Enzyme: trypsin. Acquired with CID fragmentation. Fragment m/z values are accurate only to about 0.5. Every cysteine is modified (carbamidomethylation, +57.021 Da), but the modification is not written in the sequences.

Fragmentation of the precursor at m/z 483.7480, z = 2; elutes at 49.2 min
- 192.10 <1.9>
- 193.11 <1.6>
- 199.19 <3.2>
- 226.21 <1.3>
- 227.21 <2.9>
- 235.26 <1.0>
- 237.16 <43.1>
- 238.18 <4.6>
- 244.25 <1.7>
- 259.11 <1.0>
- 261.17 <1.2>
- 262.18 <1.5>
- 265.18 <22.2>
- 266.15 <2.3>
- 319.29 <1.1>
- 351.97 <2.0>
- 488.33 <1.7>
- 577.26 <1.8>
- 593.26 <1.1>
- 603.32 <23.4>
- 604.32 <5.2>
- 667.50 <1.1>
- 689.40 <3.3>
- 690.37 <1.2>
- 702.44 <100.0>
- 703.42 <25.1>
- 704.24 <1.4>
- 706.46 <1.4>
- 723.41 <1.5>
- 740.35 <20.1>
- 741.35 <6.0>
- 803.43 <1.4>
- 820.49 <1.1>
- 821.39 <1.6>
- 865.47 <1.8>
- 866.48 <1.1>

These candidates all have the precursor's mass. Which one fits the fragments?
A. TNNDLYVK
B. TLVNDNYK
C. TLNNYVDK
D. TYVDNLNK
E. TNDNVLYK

Option D.

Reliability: secure, 99%
Peaks accounted for:
603.32	y5
702.44	y6 +V
351.97	y6 2+
265.18	b2 +TY
689.40	b6-NH3
237.16	a2
604.32	y5 13C
690.37	b6-NH3 13C
703.42	y6 13C